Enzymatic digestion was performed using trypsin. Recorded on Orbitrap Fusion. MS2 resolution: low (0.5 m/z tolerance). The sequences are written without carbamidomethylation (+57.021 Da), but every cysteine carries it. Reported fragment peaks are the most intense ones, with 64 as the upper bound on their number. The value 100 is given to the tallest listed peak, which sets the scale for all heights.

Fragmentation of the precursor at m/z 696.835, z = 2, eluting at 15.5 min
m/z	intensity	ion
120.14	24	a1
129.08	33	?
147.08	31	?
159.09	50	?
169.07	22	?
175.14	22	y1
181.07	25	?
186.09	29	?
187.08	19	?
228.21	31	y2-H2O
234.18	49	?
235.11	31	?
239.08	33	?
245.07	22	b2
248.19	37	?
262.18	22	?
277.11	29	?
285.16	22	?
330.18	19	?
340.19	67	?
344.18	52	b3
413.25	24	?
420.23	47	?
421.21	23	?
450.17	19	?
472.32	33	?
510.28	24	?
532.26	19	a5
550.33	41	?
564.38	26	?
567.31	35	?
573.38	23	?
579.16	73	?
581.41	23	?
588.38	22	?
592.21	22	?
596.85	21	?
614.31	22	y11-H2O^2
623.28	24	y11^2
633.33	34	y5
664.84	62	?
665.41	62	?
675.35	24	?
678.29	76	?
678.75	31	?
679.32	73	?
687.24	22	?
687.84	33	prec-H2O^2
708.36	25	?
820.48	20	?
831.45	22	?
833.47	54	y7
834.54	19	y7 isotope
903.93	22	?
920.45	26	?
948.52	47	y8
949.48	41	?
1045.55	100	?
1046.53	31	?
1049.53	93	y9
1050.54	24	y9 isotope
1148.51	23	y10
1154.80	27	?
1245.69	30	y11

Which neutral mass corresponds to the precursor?
Result 1391.655 Da; calc: (m/z − 1.00728) × 2.

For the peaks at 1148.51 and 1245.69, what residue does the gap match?
That is a gap of 97.18, so it matches proline (P) (residue mass 97.05).

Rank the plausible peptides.
M[Oxidation]PVTDSIQCVAR
Confidence: high, 99%

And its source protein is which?
Transcription initiation factor IIB (tfb, A9A511), residues 209 to 220.

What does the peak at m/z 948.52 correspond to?
m/z 948.52 is due to y8, that is, the last 8 residues (DSIQCVAR), charge 1+.

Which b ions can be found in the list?
b2 and b3.